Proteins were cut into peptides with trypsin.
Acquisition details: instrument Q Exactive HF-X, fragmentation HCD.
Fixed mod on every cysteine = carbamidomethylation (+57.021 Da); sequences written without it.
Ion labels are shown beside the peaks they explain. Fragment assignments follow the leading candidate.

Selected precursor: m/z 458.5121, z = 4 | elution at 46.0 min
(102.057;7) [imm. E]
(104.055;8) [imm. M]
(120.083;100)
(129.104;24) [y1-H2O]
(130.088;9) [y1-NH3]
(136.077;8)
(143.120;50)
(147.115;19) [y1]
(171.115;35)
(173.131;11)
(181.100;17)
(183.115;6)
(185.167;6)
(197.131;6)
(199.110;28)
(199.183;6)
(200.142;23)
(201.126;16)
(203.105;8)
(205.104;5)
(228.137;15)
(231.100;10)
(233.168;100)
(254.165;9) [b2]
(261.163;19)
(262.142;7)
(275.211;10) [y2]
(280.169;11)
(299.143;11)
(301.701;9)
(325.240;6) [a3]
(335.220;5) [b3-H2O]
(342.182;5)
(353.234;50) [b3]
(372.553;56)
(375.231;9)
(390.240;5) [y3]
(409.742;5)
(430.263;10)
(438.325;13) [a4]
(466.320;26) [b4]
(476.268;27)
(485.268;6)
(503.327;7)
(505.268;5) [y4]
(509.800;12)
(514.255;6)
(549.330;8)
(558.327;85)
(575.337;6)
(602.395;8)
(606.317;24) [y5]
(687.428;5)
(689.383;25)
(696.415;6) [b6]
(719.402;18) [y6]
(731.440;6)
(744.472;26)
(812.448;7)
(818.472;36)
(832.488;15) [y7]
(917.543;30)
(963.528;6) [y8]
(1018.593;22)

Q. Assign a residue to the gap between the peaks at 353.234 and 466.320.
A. It works out to 113.086, which fits leucine or isoleucine (L/I) (residue mass 113.084).

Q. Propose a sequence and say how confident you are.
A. RPVITEATMLITDDKK
Confidence: firm
Probable second peptide in the scan: FLPTVSEVKLDK, 3+, precursor 459.27. Ions: 261.163 = b2; 262.142 = y2; 375.231 = y3; 503.327 = y4; 602.395 = y5; 731.440 = y6; 818.472 = y7; 917.543 = y8; 1018.593 = y9